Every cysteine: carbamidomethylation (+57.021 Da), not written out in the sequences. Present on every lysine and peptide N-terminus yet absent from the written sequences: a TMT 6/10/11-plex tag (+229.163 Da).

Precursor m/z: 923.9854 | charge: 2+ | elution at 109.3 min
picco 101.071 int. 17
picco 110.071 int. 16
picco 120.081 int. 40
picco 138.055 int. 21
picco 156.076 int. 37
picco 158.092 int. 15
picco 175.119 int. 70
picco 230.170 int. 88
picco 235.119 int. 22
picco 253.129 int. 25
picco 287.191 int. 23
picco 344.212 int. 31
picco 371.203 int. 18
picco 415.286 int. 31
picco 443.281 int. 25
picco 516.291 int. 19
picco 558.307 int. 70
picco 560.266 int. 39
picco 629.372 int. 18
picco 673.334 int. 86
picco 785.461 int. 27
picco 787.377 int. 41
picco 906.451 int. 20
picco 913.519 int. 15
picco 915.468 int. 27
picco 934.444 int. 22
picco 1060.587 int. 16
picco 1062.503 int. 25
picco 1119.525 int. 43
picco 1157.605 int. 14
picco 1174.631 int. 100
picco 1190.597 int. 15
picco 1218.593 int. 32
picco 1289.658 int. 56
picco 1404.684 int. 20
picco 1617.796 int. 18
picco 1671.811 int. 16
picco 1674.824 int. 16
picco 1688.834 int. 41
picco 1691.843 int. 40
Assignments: 175.119 (y1 +R); 516.291 (y4 +QNV); 629.372 (y5 +L); 785.461 (y7 +GV); 913.519 (y8 +Q); 1060.587 (y9 +F); 1174.631 (y10 +N); 1289.658 (y11 +D); 558.307 (b3 +DVN); 673.334 (b4 +D); 787.377 (b5 +N); 934.444 (b6 +F); 1062.503 (b7 +Q); 1119.525 (b8 +G); 1218.593 (b9 +V); 158.092 (y1-NH3); 371.203 (y3-NH3); 1157.605 (y10-NH3); 906.451 (a6); 1190.597 (a9); 915.468 (precursor-NH3 2+); 101.071 (immonium Q); 120.081 (immonium F); 230.170 (whole tag)
Hits:
1. DVNDNFQGVLQNVR: secure
Molecular formula: C76[13C]4H128N23[15N]O26 | Monoisotopic mass: 1845.9536 Da | Share of listed intensity explained: 68% | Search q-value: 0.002 | Protein match: Thrombospondin-1 (Thbs1, P35441) | Species: Mus musculus | Neutral mass: 1845.956 Da | Stretches of unproven order: D1-N3, Q11-V13

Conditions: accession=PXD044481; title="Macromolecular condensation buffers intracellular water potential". The sample was taken from Mus musculus. Sample details: material: primary lung fibroblasts; tmt channels: control, hypoosmotic, hyperosmotic, low temperature, high temperature (duplicates) mixed in one run. Proteins were digested with trypsin. Fragmentation was carried out by HCD, with Q Exactive as the instrument.